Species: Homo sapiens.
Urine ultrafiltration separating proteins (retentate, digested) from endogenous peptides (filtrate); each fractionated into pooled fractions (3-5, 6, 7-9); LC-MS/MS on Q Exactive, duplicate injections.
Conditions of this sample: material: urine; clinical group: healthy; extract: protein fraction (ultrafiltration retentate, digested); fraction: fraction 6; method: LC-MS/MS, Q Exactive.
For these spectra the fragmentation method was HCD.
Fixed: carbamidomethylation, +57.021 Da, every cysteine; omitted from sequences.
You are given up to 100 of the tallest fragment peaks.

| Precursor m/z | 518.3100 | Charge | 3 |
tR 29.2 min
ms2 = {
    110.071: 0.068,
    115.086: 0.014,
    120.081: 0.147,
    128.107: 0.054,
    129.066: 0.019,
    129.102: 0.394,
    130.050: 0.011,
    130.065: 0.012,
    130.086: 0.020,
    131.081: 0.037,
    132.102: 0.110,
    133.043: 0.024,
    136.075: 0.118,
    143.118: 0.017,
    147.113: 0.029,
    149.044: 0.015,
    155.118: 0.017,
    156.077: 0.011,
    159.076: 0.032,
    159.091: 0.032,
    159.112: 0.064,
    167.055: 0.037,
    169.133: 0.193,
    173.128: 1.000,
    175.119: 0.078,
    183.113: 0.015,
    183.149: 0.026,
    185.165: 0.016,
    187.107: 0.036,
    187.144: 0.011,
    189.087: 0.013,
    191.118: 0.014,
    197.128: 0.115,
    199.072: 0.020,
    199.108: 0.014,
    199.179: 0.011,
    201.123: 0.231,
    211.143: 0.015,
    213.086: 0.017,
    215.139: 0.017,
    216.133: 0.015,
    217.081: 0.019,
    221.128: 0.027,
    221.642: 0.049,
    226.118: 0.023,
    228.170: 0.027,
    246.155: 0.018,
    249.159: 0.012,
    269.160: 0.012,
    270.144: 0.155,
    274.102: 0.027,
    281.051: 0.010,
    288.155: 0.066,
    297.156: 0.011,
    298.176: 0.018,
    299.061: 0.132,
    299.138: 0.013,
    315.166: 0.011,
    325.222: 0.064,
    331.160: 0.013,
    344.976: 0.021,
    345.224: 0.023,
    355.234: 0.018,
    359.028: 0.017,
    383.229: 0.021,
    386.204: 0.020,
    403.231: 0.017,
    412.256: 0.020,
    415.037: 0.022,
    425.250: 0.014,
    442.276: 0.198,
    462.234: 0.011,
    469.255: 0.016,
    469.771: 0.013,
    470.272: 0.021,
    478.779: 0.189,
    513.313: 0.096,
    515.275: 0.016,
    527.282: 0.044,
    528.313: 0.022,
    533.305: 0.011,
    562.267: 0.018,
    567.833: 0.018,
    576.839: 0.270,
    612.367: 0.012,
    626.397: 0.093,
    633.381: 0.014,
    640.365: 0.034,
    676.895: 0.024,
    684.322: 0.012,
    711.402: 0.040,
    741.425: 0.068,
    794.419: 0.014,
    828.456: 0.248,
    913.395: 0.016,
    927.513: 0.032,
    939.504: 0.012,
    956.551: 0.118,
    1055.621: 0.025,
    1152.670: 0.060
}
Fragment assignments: y1 at 175.119; y2 at 246.155; y3 at 345.224; y4 at 442.276; y4 2+ at 221.642; y5 at 513.313; y6 at 626.397; y7 at 741.425; y8 at 828.456; y9 at 956.551; y9 2+ at 478.779; y10 at 1055.621; y10 2+ at 528.313; y11 at 1152.670; y11 2+ at 576.839; y12 2+ at 633.381; y13 2+ at 676.895; b2 at 201.123; b3 at 288.155; b9 at 927.513; y4-NH3 at 425.250; y9-H2O 2+ at 469.771; y11-H2O 2+ at 567.833; b2-H2O at 183.113; b3-H2O at 270.144; b4-H2O at 383.229; a2 at 173.128; internal-PV-CO at 169.133; internal-IP-CO at 183.149; internal-PV at 197.128; internal-IP at 211.143; internal-KS at 216.133; internal-VK at 228.170; internal-SIP at 298.176; internal-PVK at 325.222; internal-KSD at 331.160; internal-PVKS at 412.256; internal-PVKSD at 527.282; internal-PVKSDI at 640.365
Shortlist:
1. SISIPVKSDIAPVAR (confidence 0.90)
Chemical formula: C69H121N19O21 | Monoisotopic mass: 1551.8984 Da | Intensity explained: 64% | Backbone bonds with an ion: 13 of 14 | Protein match: Alpha-2-macroglobulin (A2M, P01023) | Position in protein: 525-539